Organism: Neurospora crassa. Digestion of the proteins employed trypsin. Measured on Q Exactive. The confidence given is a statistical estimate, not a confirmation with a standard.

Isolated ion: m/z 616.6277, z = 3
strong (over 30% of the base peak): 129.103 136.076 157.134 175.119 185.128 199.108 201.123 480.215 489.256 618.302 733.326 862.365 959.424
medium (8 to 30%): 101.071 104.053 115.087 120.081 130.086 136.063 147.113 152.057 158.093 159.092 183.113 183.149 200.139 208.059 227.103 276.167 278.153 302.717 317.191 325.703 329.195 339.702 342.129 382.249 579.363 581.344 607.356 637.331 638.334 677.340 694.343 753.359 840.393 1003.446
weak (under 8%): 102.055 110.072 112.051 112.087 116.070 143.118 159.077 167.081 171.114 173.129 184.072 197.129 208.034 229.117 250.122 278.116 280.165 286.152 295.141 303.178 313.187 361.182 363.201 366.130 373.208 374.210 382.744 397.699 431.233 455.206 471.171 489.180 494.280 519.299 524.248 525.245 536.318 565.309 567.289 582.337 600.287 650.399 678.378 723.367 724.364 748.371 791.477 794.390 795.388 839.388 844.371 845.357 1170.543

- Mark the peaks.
  175.119 y(1), 303.178 y(2), 489.256 y(3), 618.302 y(4), 733.326 y(5), 862.365 y(6), 959.424 y(7), 480.215 y(7)(2+), 185.128 b(2), 158.093 y(1)-17, 286.152 y(2)-17, 600.287 y(4)-18, 581.344 b(6)-98, 339.702 b(7)-98(2+), 791.477 b(8)-98, 724.364 b(13)-98(2+), 157.134 a(2), 199.108 internal PE-28, 200.139 internal AK, 227.103 internal PE, 342.129 internal PED, 471.171 internal PEDE, 101.071 Imm-Q, 102.055 Imm-E, 112.087 Imm-R-17, 159.092 Imm-W

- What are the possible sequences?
  LAAKQS[Phospho]PLPEDEWQR
Certainty: very strong
Close rivals: none in contention

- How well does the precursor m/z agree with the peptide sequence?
  Against the calculated m/z of 616.6278, the error is -0.1 ppm.

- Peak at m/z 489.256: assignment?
  The annotation at m/z 489.256 is y(3), which stands for the last 3 residues (WQR), charge 1+.